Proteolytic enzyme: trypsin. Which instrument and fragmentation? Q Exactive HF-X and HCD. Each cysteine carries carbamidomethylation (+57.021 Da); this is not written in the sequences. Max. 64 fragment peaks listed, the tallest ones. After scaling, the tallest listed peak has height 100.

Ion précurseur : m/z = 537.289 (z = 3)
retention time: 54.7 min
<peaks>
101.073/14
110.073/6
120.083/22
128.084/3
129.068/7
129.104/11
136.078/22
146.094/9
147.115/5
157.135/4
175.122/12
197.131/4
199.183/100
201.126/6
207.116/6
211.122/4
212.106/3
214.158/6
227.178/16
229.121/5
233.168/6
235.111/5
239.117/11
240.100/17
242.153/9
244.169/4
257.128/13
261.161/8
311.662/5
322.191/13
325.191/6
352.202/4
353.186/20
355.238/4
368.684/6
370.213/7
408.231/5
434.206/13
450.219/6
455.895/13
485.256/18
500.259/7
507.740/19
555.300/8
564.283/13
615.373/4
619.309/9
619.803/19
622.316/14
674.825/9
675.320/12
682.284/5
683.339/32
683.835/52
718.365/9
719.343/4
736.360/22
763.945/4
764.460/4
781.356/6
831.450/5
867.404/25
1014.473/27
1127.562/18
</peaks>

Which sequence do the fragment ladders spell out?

Precursor m/z 537.289, charge 3+, neutral mass 1608.845 Da.

y ladder, read from the C-terminal end, beginning with water plus a proton (19.018):
y1 175.122: +156.104 = R
y2 322.191: +147.069 = F
y3 485.256: +163.065 = Y
y4 622.316: +137.060 = H
y5 736.360: +114.044 = N
y6 867.404: +131.044 = M
y7 1014.473: +147.069 = F
y8 1127.562: +113.089 = L/I
From the last y ion to the whole peptide (MH+): 482.29 = a gap (residues unknown)

Start at 1.007 (a proton) and follow the b series from the N-terminus:
b2 227.178: +226.171 = a gap consistent with L/I + L/I
b3 355.238: +128.060 = Q

b 355.238 plus y 1127.562 differs from the neutral mass plus two protons by 128.06 = Q

Together the steps give (226.171 Da)QQLFMNHYFR, with each open stretch written as its mass. Each L may be isoleucine.

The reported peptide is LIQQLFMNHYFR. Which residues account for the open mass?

LI accounts for the 226.171 gap (calc. 226.168).
Peptide mass: 1608.824 Da (calculated).

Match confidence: high
Annotation: {"immonium Q": 101.073, "immonium H": 110.073, "immonium F": 120.083, "immonium Y": 136.078, "y1": 175.122, "a2": 199.183, "internal IQ-CO": 214.158, "b2": 227.178, "internal LF-CO": 233.168, "internal IQ": 242.153, "internal QQ": 257.128, "internal LF": 261.161, "y4 2+": 311.662, "y2": 322.191, "b3": 355.238, "y5 2+": 368.684, "internal IQQ": 370.213, "y6 2+": 434.206, "y3": 485.256, "y7 2+": 507.740, "y8 2+": 564.283, "y9-NH3 2+": 619.803, "y4": 622.316, "y10-NH3 2+": 683.835, "b11 2+": 718.365, "y5": 736.360, "y6": 867.404, "y7": 1014.473, "y8": 1127.562}